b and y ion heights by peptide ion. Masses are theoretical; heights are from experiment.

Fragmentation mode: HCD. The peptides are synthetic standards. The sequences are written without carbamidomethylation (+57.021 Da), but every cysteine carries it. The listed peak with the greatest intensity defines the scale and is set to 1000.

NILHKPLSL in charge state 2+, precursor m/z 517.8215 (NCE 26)
110.071 60 <immonium H>,
132.102 70 <y1>,
219.134 250 <y2>,
228.134 850 <b2>,
332.218 20 <y3>,
341.218 210 <b3>,
347.716 140 <y6(2+)>,
404.258 870 <y7(2+)>,
408.758 90 <b7(2+)>,
429.271 270 <y4>,
452.274 130 <b8(2+)>,
460.800 150 <y8(2+)>,
478.277 160 <b4>,
557.366 430 <y5>,
606.372 130 <b5>,
694.425 930 <y6>,
703.425 20 <b6>,
807.509 1000 <y7>,
816.509 180 <b7>,
903.541 40 <b8>

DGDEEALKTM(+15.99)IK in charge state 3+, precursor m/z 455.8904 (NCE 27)
147.113 100 <y1>,
173.056 300 <b2>,
260.197 40 <y2>,
288.083 80 <b3>,
318.691 140 <y5(2+)>,
375.233 180 <y6(2+)>,
407.232 30 <y3>,
410.752 490 <y7(2+)>,
475.273 330 <y8(2+)>,
508.280 270 <y4>,
539.794 770 <y9(2+)>,
597.308 1000 <y10(2+)>,
625.818 700 <y11(2+)>,
636.375 170 <y5>,
749.459 70 <y6>,
820.496 80 <y7>,
949.539 20 <y8>

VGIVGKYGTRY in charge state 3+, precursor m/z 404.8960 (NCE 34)
157.097 110 <b2>,
270.181 70 <b3>,
338.182 40 <y2>,
394.208 140 <y6(2+)>,
422.719 260 <y7(2+)>,
439.230 40 <y3>,
472.253 250 <y8(2+)>,
496.251 620 <y4>,
528.795 10 <y9(2+)>,
557.306 160 <y10(2+)>,
659.315 1000 <y5>,
787.410 130 <y6>,
844.431 850 <y7>,
943.500 330 <y8>

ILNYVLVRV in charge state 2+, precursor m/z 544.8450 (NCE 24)
118.086 10 <y1>,
227.175 400 <b2>,
274.187 100 <y2>,
341.218 200 <b3>,
373.256 110 <y3>,
431.761 60 <y7(2+)>,
486.340 300 <y4>,
488.303 40 <y8(2+)>,
504.282 100 <b4>,
585.408 400 <y5>,
603.350 70 <b5>,
716.434 30 <b6>,
748.472 300 <y6>,
815.503 20 <b7>,
862.515 1000 <y7>,
975.599 140 <y8>

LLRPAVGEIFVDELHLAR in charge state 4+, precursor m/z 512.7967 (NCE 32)
175.119 100 <y1>,
227.175 40 <b2>,
246.156 150 <y2>,
248.653 100 <y4(2+)>,
276.187 50 <b5(2+)>,
305.195 90 <y5(2+)>,
325.721 40 <b6(2+)>,
354.232 70 <b7(2+)>,
359.240 230 <y3>,
367.201 40 <y9(3+)>,
369.716 80 <y6(2+)>,
383.277 130 <b3>,
404.896 10 <y10(3+)>,
418.753 130 <b8(2+)>,
427.230 450 <y7(2+)>,
475.295 20 <b9(2+)>,
476.764 620 <y8(2+)>,
496.299 470 <y4>,
550.298 750 <y9(2+)>,
551.366 510 <b5>,
606.840 150 <y10(2+)>,
608.004 30 <y16(3+)>,
609.383 250 <y5>,
645.699 30 <y17(3+)>,
650.435 300 <b6>,
671.362 10 <y11(2+)>,
699.872 40 <y12(2+)>,
707.456 340 <b7>,
738.426 210 <y6>,
836.499 1000 <b8>,
853.453 820 <y7>,
949.583 110 <b9>,
952.521 280 <y8>,
1099.589 120 <y9>

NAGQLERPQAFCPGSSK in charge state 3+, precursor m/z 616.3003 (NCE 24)
147.113 30 <y1>,
186.087 220 <b2>,
243.109 40 <b3>,
371.167 60 <b4>,
475.251 50 <y5>,
484.251 30 <b5>,
539.753 10 <y10(2+)>,
606.810 110 <b11(2+)>,
613.294 20 <b6>,
617.803 100 <y11(2+)>,
635.282 20 <y6>,
682.325 330 <y12(2+)>,
738.867 460 <y13(2+)>,
769.395 20 <b7>,
802.896 210 <y14(2+)>,
807.378 20 <b15(2+)>,
831.407 1000 <y15(2+)>,
853.387 20 <y8>,
866.925 80 <y16(2+)>,
1078.499 10 <y10>

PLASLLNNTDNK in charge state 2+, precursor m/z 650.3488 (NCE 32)
147.113 360 <y1>,
211.144 820 <b2>,
261.156 680 <y2>,
282.181 400 <b3>,
369.213 200 <b4>,
376.183 90 <y3>,
477.230 160 <y4>,
482.297 90 <b5>,
591.273 180 <y5>,
705.316 410 <y6>,
818.400 600 <y7>,
823.467 130 <b8>,
931.484 210 <y8>,
1018.516 530 <y9>,
1089.553 1000 <y10>,
1202.638 270 <y11>

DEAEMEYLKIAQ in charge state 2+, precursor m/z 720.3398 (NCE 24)
147.076 1000 <y1>,
218.114 810 <y2>,
245.077 890 <b2>,
316.114 730 <b3>,
331.198 170 <y3>,
445.157 830 <b4>,
459.293 710 <y4>,
498.265 90 <y8(2+)>,
555.245 80 <b9(2+)>,
562.786 40 <y9(2+)>,
572.377 480 <y5>,
576.197 240 <b5>,
598.305 150 <y10(2+)>,
611.787 70 <b10(2+)>,
647.305 50 <b11(2+)>,
705.240 320 <b6>,
735.440 780 <y6>,
864.483 760 <y7>,
868.303 270 <b7>,
981.387 350 <b8>,
995.523 860 <y8>,
1109.482 120 <b9>,
1124.566 300 <y9>,
1195.603 150 <y10>,
1222.566 370 <b10>,
1293.603 360 <b11>

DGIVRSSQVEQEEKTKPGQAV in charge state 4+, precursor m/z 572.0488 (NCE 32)
118.086 267 <y1>,
173.056 133 <b2>,
189.123 111 <y2>,
286.140 133 <b3>,
385.208 22 <b4>,
414.751 44 <y8(2+)>,
422.220 44 <b8(2+)>,
471.256 200 <y5>,
536.275 133 <b10(2+)>,
553.285 178 <y15(3+)>,
607.822 67 <y11(2+)>,
628.341 44 <b6>,
634.329 333 <y17(3+)>,
667.352 1000 <y18(3+)>,
672.344 200 <y12(2+)>,
700.399 111 <y7>,
705.046 244 <y19(3+)>,
715.373 67 <b7>,
721.878 267 <y13(2+)>,
723.370 44 <b20(3+)>,
724.054 178 <y20(3+)>,
828.494 67 <y8>,
843.432 67 <b8>,
957.536 44 <y9>

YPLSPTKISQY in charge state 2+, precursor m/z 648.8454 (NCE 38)
182.081 270 <y1>,
261.123 1000 <b2>,
310.140 90 <y2>,
319.679 10 <y5(2+)>,
374.207 190 <b3>,
397.172 90 <y3>,
418.729 100 <y7(2+)>,
461.239 380 <b4>,
462.245 60 <y8(2+)>,
558.308 70 <b10(2+)>,
567.314 40 <y10(2+)>,
638.351 420 <y5>,
659.340 70 <b6>,
739.398 150 <y6>,
787.435 90 <b7>,
836.451 740 <y7>,
900.519 50 <b8>,
923.483 530 <y8>,
987.551 50 <b9>,
1036.567 180 <y9>,
1133.620 40 <y10>

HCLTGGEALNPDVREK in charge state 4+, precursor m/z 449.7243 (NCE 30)
147.113 320 <y1>,
256.618 230 <b4(2+)>,
266.166 180 <y4(2+)>,
298.097 470 <b2>,
372.206 630 <y6(2+)>,
411.181 290 <b3>,
429.227 340 <y7(2+)>,
485.769 150 <y8(2+)>,
512.229 110 <b4>,
521.288 280 <y9(2+)>,
531.325 470 <y4>,
569.250 200 <b5>,
585.809 70 <y10(2+)>,
614.320 50 <y11(2+)>,
626.271 310 <b6>,
642.831 140 <y12(2+)>,
646.352 220 <y5>,
743.405 1000 <y6>,
755.314 150 <b7>,
857.448 420 <y7>,
970.532 50 <y8>

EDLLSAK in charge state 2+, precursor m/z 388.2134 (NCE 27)
147.113 210 <y1>,
218.150 170 <y2>,
245.077 60 <b2>,
266.179 40 <y5(2+)>,
305.182 1000 <y3>,
358.161 10 <b3>,
418.266 530 <y4>,
531.350 210 <y5>,
646.377 80 <y6>

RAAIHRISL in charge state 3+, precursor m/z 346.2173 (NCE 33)
110.071 570 <immonium H>,
132.102 140 <y1>,
219.134 100 <y2>,
228.146 220 <b2>,
275.166 90 <b5(2+)>,
299.183 1000 <b3>,
313.193 140 <y5(2+)>,
353.217 420 <b6(2+)>,
409.759 30 <b7(2+)>,
412.267 410 <b4>,
453.275 60 <b8(2+)>,
488.319 330 <y4>,
549.326 110 <b5>,
625.378 440 <y5>,
738.462 20 <y6>,
809.499 10 <y7>